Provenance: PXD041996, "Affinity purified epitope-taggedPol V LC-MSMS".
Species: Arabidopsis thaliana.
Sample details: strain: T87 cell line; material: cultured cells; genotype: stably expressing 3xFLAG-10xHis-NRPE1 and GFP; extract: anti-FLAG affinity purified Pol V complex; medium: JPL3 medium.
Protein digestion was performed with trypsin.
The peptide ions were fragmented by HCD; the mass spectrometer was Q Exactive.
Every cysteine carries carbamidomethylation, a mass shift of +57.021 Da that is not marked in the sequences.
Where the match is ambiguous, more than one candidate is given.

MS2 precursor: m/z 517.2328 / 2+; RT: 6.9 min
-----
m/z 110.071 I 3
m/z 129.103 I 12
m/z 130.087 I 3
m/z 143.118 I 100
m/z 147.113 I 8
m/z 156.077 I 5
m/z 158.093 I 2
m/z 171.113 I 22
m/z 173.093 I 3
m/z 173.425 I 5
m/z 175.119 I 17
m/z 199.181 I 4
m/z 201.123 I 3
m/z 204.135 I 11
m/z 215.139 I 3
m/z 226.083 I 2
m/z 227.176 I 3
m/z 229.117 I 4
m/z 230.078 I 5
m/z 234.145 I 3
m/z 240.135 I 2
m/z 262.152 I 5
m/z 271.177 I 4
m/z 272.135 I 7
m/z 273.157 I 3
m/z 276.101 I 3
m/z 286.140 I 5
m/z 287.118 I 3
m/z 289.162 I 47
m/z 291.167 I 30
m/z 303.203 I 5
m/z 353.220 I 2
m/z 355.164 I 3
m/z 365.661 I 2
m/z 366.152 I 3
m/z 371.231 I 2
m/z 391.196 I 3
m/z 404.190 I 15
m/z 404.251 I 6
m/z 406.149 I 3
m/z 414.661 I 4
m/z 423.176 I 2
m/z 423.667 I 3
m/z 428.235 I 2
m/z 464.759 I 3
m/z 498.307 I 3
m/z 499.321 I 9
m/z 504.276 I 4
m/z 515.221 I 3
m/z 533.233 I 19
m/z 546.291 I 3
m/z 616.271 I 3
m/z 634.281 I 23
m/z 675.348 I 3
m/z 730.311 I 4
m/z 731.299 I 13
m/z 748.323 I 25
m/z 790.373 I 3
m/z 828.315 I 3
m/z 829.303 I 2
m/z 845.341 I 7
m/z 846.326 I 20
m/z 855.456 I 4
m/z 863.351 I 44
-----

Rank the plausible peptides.
1. GLDNTEDNR (prob. 99%)

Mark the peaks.
175.119 y1, 289.162 y2, 404.190 y3, 533.233 y4, 634.281 y5, 748.323 y6, 863.351 y7, 171.113 b2, 286.140 b3, 158.093 y1-17, 272.135 y2-17, 515.221 y4-18, 616.271 y5-18, 730.311 y6-18, 731.299 y6-17, 365.661 y6-18^2+, 366.152 y6-17^2+, 845.341 y7-18, 846.326 y7-17, 423.176 y7-18^2+, 423.667 y7-17^2+, 143.118 a2, 201.123 int. LD-28, 229.117 int. LD, 230.078 int. DN

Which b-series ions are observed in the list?
b2 and b3.

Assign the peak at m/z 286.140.
mz=286.140; ion=b3; description=the first 3 residues (GLD), charge 1+

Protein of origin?
Fructose-bisphosphate aldolase 3, chloroplastic (FBA3, Q9ZU52), residues 80 to 88 (shared; other genes: 1).

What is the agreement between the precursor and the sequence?
The m/z calculates to 517.2309, so the error is +3.7 ppm.